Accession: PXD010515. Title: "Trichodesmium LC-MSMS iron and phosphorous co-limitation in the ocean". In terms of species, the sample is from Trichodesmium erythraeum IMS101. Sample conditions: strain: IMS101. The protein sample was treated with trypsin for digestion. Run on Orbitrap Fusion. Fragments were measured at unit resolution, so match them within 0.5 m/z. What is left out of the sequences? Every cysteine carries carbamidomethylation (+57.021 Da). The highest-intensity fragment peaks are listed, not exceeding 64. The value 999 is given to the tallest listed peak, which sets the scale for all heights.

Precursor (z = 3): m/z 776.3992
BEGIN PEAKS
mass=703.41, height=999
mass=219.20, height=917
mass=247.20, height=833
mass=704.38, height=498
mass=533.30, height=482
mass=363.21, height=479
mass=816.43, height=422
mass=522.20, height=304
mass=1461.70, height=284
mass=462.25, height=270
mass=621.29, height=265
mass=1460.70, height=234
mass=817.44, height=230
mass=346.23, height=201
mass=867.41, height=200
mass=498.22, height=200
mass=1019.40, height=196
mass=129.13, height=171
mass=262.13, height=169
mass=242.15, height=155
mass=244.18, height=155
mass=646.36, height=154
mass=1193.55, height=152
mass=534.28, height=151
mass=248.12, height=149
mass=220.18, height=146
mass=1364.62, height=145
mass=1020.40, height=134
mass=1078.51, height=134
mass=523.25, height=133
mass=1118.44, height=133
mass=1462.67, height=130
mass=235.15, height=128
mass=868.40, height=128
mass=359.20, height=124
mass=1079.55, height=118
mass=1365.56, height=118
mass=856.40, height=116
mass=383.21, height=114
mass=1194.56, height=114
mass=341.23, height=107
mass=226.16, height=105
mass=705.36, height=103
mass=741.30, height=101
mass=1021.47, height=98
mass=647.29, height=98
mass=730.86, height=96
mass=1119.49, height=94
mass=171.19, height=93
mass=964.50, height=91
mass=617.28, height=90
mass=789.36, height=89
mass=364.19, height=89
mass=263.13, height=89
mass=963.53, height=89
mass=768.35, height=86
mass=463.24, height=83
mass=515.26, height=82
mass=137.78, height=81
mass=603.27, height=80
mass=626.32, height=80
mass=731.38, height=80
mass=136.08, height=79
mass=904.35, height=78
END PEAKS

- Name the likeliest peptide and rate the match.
  VFVYDKDPGLDDFLGIAVTDK (prob. 99%)

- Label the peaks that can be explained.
  703.41: y7 | 219.20: a2 | 247.20: b2 | 704.38: y7 iso1 | 533.30: y5 | 363.21: y3 | 816.43: y8 | 462.25: y4 | 1460.70: y14 | 817.44: y8 iso1 | 346.23: b3 | 867.41: b7 | 129.13: y1-H2O | 262.13: y2 | 244.18: y2-H2O | 646.36: y6 | 1193.55: y11 | 534.28: y5 iso1 | 1364.62: b12 | 1078.51: y10 | 868.40: b7 iso1 | 1365.56: b12 iso1 | 1194.56: y11 iso1 | 730.86: y14++ | 964.50: b8 | 364.19: y3 iso1 | 963.53: y9 | 463.24: y4 iso1 | 515.26: y5-H2O | 136.08: immonium Y